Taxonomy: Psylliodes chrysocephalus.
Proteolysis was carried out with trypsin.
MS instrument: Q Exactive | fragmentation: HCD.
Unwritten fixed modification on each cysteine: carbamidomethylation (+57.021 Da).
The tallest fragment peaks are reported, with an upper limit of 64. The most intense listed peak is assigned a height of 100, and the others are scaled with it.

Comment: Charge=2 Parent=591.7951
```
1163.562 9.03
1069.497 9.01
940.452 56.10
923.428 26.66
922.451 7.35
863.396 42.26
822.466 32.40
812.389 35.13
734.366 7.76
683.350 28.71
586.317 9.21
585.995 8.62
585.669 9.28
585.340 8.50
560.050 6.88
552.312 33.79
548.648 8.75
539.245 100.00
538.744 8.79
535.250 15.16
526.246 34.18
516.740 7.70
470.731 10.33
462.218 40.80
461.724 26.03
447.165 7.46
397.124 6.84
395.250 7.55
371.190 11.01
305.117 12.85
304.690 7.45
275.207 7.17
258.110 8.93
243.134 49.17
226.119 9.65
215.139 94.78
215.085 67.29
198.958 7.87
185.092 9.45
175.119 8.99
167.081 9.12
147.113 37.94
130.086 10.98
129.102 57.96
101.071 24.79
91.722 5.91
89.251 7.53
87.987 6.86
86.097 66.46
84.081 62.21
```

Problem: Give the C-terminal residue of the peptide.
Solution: Lysine [K].

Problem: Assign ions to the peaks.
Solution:
a2: 215.14
L/I immonium: 86.10
K-NH3 immonium: 84.08
y1-H2O: 129.10
y8: 940.45
b2: 243.13
y8-NH3(2+): 462.22
y1: 147.11
y7: 812.39
y9-H2O(2+): 526.25
y5: 552.31
y6: 683.35
y8-NH3: 923.43
y8-H2O(2+): 461.72
Q immonium: 101.07
y9(2+): 535.25
b3: 371.19
y1-NH3: 130.09
y8(2+): 470.73
y9: 1069.50
y8-H2O: 922.45
y2: 275.21

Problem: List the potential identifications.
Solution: {"LEQEMGGYKK": 0.99}

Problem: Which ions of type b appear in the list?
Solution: b2 and b3.

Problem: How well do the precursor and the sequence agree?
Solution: The m/z should be 591.7948 in theory, so the error is +0.5 ppm.